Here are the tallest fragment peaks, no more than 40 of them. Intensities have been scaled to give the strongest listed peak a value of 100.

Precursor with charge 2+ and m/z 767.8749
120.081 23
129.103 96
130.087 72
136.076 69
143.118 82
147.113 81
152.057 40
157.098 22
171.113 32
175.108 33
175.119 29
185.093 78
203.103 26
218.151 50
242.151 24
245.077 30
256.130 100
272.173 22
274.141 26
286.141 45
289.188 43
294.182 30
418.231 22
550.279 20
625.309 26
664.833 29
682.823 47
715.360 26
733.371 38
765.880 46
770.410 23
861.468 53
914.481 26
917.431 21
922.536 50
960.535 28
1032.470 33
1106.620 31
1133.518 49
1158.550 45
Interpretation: AVDEC[Carbamidomethyl]VKDTVEAAK
Assignment confidence: confident, 99%
Mods: carbamidomethylation on C5; Molecular formula: C63H107N17O25S; Mass error: +0.5 ppm; Intensity explained: 45%; Cleavages seen: 9 of 13; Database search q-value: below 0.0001; Residues whose order the peaks leave open: A1-V2, E4-C5, D8-V10
Assignments:
| m/z | ion |
|---|---|
| 129.103 | y1-H2O |
| 130.087 | y1-NH3 |
| 143.118 | a2 |
| 147.113 | y1 |
| 171.113 | b2 |
| 218.151 | y2 |
| 286.141 | b3 |
| 289.188 | y3 |
| 418.231 | y4 |
| 625.309 | y11^2 |
| 682.823 | y12^2 |
| 715.360 | y7-H2O |
| 733.371 | y7 |
| 861.468 | y8 |
| 960.535 | y9 |

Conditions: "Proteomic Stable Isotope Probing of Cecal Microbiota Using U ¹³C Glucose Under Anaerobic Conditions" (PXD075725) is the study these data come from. The sample: organism: mouse cecal microbiota; treatment: 100% U-13C glucose labelling; medium: deoxygenated M9 medium with 0.3 g/L sodium thioglycolate; setting: anaerobic incubation. Proteins were proteolysed with trypsin. Fragment spectra were generated by HCD and measured on Orbitrap Fusion Lumos.